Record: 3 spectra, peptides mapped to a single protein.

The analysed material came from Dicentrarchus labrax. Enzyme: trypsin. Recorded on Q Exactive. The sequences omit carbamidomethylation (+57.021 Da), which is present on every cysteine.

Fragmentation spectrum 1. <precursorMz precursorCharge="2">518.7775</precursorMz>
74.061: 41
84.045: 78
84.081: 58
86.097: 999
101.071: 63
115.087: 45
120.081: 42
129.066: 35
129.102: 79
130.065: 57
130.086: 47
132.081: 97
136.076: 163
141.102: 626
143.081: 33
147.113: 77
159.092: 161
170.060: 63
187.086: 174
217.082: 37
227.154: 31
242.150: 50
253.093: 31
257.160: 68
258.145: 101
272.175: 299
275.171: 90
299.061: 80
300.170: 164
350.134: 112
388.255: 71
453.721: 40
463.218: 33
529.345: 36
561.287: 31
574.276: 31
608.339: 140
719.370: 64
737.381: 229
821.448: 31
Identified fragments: y1 +K at 147.11; y2 +Q at 275.17; y3 +L at 388.26; y5 +GY at 608.34; y6 +E at 737.38; b2 +LW at 300.17; y1-H2O at 129.10; y1-NH3 at 130.09; y2-H2O at 257.16; y2-NH3 at 258.15; y6-H2O at 719.37; y7-NH3²⁺ at 453.72; a2 at 272.18; LQ internal at 242.15; EGY internal at 350.13; EGYL internal at 463.22; imm(E-H2O) at 84.05; imm(K-NH3) at 84.08; imm(L/I) at 86.10; imm(Q) at 101.07; imm(Y) at 136.08; imm(W) at 159.09
Peptide call: LWEGYLQK
Est. probability: 98%

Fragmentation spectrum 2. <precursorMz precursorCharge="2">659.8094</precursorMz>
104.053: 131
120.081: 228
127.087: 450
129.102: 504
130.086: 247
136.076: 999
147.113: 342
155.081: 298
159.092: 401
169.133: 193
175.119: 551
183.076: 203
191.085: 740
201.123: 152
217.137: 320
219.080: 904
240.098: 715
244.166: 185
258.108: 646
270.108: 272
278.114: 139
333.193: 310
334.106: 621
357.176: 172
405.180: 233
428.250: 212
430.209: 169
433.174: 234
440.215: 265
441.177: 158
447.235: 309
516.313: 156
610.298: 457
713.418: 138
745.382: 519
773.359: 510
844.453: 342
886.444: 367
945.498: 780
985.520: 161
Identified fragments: y1 +K at 147.11; y2 +W at 333.19; y3 +N at 447.24; y4 +Y at 610.30; y5 +Y at 773.36; y6 +I at 886.44; y7 +V at 985.52; b2 +M[Oxidation]A at 219.08; b3 +D at 334.11; b4 +V at 433.17; y1-H2O at 129.10; y1-NH3 at 130.09; y3-NH3 at 430.21; b2-CH4SO at 155.08; b3-CH4SO at 270.11; a2 at 191.09; a4 at 405.18; YN internal at 278.11; IYY internal at 440.22; YYN internal at 441.18; imm(M) at 104.05; imm(Y) at 136.08; imm(W) at 159.09
Peptide call: M[Oxidation]ADVIYYNWK
Est. probability: 99%

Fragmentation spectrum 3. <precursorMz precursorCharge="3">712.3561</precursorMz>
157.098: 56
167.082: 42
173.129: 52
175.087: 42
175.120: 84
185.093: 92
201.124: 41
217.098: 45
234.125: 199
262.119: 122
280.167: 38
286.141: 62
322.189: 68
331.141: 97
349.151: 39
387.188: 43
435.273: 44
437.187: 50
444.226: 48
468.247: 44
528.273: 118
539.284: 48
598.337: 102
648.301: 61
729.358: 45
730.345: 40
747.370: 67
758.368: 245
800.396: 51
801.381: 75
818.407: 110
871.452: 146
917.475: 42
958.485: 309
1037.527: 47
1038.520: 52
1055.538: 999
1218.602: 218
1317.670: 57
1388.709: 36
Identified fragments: y1 +R at 175.12; y2 +F at 322.19; y3 +L at 435.27; y4 +Y at 598.34; y5 +C at 758.37; y6 +I at 871.45; y7 +S at 958.49; y8 +P at 1055.54; y8²⁺ at 528.27; y9 +Y at 1218.60; y10 +V at 1317.67; y11 +A at 1388.71; b2 +NF at 262.12; b3 +S at 349.15; b6 +LAD at 648.30; b7 +V at 747.37; b8 +A at 818.41; b9 +V at 917.48; y8-H2O at 1037.53; y8-NH3 at 1038.52; b3-H2O at 331.14; b4-H2O at 444.23; b7-H2O at 729.36; b7-NH3 at 730.35; b8-H2O at 800.40; b8-NH3 at 801.38; a2 at 234.13; PS-CO internal at 157.10; PS-H2O internal at 167.08; SL-CO internal at 173.13; PS internal at 185.09; SL internal at 201.12; ADV internal at 286.14; SLAD internal at 387.19; ICY internal at 437.19
Peptide call: NFSLADVAVYPSICYLFR
Est. probability: 99%

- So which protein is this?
  Glutathione S-transferase rho (A0A8P4G7K0).

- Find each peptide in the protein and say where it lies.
  MADVIYYNWK (91-100), LWEGYLQK (124-131), NFSLADVAVYPSICYLFR (141-158).

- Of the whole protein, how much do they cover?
  36 of 203 residues covered (18%).